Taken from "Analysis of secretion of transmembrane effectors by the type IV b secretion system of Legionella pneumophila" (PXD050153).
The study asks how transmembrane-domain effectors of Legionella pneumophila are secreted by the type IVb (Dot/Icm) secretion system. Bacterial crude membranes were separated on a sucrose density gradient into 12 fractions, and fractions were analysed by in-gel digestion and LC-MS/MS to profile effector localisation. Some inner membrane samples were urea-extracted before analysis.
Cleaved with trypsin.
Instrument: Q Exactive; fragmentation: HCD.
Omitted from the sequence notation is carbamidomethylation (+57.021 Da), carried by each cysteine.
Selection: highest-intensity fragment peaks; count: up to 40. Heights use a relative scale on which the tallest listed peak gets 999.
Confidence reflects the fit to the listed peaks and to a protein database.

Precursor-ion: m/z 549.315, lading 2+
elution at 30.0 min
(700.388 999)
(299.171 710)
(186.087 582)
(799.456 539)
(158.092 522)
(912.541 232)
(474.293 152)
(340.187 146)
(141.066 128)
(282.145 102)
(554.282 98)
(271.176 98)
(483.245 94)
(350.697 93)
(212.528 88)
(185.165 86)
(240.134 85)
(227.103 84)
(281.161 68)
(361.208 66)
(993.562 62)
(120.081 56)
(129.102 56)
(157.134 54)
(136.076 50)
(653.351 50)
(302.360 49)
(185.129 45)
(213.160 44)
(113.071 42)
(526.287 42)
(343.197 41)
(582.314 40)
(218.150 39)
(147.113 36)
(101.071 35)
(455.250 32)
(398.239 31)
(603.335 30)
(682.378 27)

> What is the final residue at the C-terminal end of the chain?
Lysine, i.e. K.

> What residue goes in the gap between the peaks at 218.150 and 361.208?
Gap 143.058: glutamate (E) with methylation, residue mass 143.058.

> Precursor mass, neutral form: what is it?
The calculation (m/z − 1.00728) × 2 returns 1096.615 Da.

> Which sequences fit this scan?
NAIVPELE[Methyl]AK [probable, 90%]

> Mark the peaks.
y1-H2O (129.102); y1 (147.113); AI-CO internal (157.134); a2 (158.092); AI internal (185.129); IV-CO internal (185.165); b2 (186.087); IV internal (213.160); y2 (218.150); PE internal (227.103); a3 (271.176); b3-H2O (281.161); b3-NH3 (282.145); b3 (299.171); PEL internal (340.187); y3-H2O (343.197); y6 2+ (350.697); y3 (361.208); b4 (398.239); y4 (474.293); PELE[Methyl] internal (483.245); PELE[Methyl]A internal (554.282); y5 (603.335); y6-H2O (682.378); y6 (700.388); y7 (799.456); y8 (912.541)